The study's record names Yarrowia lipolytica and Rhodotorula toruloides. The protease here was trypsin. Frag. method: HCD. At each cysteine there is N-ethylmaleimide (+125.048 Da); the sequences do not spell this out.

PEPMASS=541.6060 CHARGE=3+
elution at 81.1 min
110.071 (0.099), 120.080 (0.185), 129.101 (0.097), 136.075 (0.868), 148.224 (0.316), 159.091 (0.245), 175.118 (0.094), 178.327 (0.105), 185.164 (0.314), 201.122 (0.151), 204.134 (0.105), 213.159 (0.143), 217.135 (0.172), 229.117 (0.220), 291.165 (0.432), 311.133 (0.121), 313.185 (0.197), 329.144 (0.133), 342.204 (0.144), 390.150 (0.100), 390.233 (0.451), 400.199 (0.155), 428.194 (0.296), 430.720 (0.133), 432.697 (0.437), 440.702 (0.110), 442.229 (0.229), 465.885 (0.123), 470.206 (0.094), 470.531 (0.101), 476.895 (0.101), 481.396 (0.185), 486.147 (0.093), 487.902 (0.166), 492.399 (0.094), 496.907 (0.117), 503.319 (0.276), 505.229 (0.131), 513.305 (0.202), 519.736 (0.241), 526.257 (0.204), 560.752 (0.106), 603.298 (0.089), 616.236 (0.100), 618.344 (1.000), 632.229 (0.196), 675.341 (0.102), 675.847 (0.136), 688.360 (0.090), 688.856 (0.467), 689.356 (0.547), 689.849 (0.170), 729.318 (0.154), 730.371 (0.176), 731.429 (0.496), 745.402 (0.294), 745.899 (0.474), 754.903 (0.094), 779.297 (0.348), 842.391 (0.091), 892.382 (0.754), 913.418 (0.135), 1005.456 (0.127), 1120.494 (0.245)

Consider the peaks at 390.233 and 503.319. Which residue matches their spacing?
Subtraction gives 113.086, which matches the residue mass of leucine or isoleucine (L/I) (113.084).

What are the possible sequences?
1) YDSHEFLLDIVSGK: 99%

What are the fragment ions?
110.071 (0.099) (Imm-H), 120.080 (0.185) (Imm-F), 129.101 (0.097) (y1-H2O), 136.075 (0.868) (Imm-Y), 148.224 (0.316) (n/a), 159.091 (0.245) (n/a), 175.118 (0.094) (n/a), 178.327 (0.105) (n/a), 185.164 (0.314) (internal-IV-CO), 201.122 (0.151) (internal-LD-CO), 204.134 (0.105) (y2), 213.159 (0.143) (internal-IV), 217.135 (0.172) (n/a), 229.117 (0.220) (internal-LD), 291.165 (0.432) (y3), 311.133 (0.121) (n/a), 313.185 (0.197) (n/a), 329.144 (0.133) (n/a), 342.204 (0.144) (internal-LLD), 390.150 (0.100) (b6^2+), 390.233 (0.451) (y4), 400.199 (0.155) (n/a), 428.194 (0.296) (n/a), 430.720 (0.133) (n/a), 432.697 (0.437) (n/a), 440.702 (0.110) (n/a), 442.229 (0.229) (n/a), 465.885 (0.123) (n/a), 470.206 (0.094) (n/a), 470.531 (0.101) (n/a), 476.895 (0.101) (n/a), 481.396 (0.185) (n/a), 486.147 (0.093) (n/a), 487.902 (0.166) (n/a), 492.399 (0.094) (n/a), 496.907 (0.117) (n/a), 503.319 (0.276) (y5), 505.229 (0.131) (n/a), 513.305 (0.202) (n/a), 519.736 (0.241) (n/a), 526.257 (0.204) (n/a), 560.752 (0.106) (b9^2+), 603.298 (0.089) (n/a), 616.236 (0.100) (n/a), 618.344 (1.000) (y6), 632.229 (0.196) (b5), 675.341 (0.102) (n/a), 675.847 (0.136) (n/a), 688.360 (0.090) (n/a), 688.856 (0.467) (n/a), 689.356 (0.547) (n/a), 689.849 (0.170) (n/a), 729.318 (0.154) (n/a), 730.371 (0.176) (y13^2+), 731.429 (0.496) (y7), 745.402 (0.294) (n/a), 745.899 (0.474) (n/a), 754.903 (0.094) (n/a), 779.297 (0.348) (b6), 842.391 (0.091) (n/a), 892.382 (0.754) (b7), 913.418 (0.135) (n/a), 1005.456 (0.127) (b8), 1120.494 (0.245) (b9)

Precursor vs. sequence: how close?
Calc. m/z 541.6069, error -1.6 ppm.

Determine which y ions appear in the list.
y2, y3, y4, y5, y6, y7 and y13.

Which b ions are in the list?
b5, b6, b7, b8 and b9.